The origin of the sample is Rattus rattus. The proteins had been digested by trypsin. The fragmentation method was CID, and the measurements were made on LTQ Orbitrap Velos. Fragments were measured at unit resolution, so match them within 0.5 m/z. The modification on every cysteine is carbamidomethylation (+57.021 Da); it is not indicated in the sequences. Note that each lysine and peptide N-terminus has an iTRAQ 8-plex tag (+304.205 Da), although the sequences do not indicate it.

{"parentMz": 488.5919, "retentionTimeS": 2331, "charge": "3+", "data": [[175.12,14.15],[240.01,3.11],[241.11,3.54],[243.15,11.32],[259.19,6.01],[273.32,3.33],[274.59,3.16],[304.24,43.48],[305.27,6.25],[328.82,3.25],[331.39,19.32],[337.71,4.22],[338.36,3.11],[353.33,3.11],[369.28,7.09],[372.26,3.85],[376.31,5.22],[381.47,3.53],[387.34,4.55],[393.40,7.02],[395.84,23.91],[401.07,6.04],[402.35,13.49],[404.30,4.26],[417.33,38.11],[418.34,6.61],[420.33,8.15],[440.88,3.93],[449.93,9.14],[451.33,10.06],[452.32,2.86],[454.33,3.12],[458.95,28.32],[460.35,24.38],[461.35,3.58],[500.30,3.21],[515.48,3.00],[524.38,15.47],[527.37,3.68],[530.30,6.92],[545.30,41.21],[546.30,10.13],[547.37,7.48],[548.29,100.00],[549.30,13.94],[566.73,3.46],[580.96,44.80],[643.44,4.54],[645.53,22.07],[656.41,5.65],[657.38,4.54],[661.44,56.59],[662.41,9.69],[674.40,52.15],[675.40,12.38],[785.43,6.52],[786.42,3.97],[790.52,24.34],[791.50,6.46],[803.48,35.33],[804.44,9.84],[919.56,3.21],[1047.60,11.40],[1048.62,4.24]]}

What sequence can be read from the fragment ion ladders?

Precursor record: m/z 488.5919 | charge 3+ | neutral mass 1462.754 Da.

For the y series, read from the C-terminus and start from water plus a proton (19.018):
y1 175.12: +156.10 = R
y2 304.24: +129.12 = E
y3 417.33: +113.09 = L/I
y4 545.30: +127.97 = Q
y5 674.40: +129.10 = E
y6 803.48: +129.08 = E
The whole peptide (MH+) lies 660.28 above the last y ion, matching a gap that this step does not resolve

We read the b series from the N-terminus, starting from a proton (1.007):
b1 420.33: +419.32 = D with the terminal +304.21
b? 548.29: +127.96 = a mass that would fit Q, or A + G
b? 661.44: +113.15 = L/I
b? 790.52: +129.08 = E
b? 919.56: +129.04 = E
b? 1047.60: +128.04 = Q
Delta (MH+ - H2O - last b): 398.15 = a gap that this step does not resolve

The steps fix D[gap 127.96]LEEQLER, where a mass stands for residues that they leave open. L = Leu or Ile.

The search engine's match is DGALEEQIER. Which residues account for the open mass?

127.96: GA, 128.059 by calculation
Total: 1462.757 Da calculated, 1462.754 Da from the precursor.

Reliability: firm
Matched peaks:
- 175.12: y1
- 304.24: y2
- 417.33: y3
- 545.30: y4
- 273.32: y4^2
- 674.40: y5
- 337.71: y5^2
- 803.48: y6
- 402.35: y6^2
- 458.95: y7^2
- 420.33: b1
- 548.29: b3
- 661.44: b4
- 331.39: b4^2
- 790.52: b5
- 395.84: b5^2
- 919.56: b6
- 460.35: b6^2
- 1047.60: b7
- 524.38: b7^2
- 580.96: b8^2
- 645.53: b9^2
- 527.37: y4-18
- 656.41: y5-18
- 785.43: y6-18
- 449.93: y7-18^2
- 530.30: b3-18
- 643.44: b4-18
- 451.33: b6-18^2
- 418.34: y3 iso1
- 546.30: y4 iso1
- 549.30: b3 iso1
- 662.41: b4 iso1
- 675.40: y5 iso1
- 791.50: b5 iso1
- 804.44: y6 iso1
- 1048.62: b7 iso1